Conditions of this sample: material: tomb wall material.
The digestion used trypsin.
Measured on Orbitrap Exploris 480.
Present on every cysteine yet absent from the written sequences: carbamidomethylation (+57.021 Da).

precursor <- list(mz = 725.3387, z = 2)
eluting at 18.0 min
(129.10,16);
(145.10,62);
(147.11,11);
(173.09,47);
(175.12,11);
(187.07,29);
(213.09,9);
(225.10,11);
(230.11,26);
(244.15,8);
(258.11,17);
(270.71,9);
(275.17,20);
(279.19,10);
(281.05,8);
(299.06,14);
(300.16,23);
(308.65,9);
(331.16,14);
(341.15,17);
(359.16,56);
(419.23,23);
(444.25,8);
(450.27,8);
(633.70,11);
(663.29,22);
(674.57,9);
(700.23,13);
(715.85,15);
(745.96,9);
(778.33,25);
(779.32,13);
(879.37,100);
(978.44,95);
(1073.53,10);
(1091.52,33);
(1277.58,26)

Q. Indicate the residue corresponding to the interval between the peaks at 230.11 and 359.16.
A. The separation is 129.05, consistent with glutamate (E) at residue mass 129.04.

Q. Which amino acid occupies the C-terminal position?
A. That is lysine (K).

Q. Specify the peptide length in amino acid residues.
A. Its length is 15 residues.

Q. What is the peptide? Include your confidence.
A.
1. TAGEIVTDEDGSGAK 99%

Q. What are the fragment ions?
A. y1 = 147.11, y3 = 275.17, y5 = 419.23, y7 = 663.29, y9 = 879.37, y10 = 978.44, y11 = 1091.52, y13 = 1277.58, b2 = 173.09, b3 = 230.11, b4 = 359.16, y1-H2O = 129.10, b4-H2O = 341.15, a2 = 145.10, a4 = 331.16, internal-GE = 187.07, internal-AGE = 258.11, internal-GEI = 300.16

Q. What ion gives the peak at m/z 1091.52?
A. m/z 1091.52 is identified as y11, representing the last 11 residues (IVTDEDGSGAK), charge 1+.

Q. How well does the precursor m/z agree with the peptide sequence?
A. The theoretical m/z is 725.3388, which gives an error of -0.2 ppm.

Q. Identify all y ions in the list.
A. y1, y3, y5, y7, y9, y10, y11 and y13.

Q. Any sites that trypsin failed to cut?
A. No, none.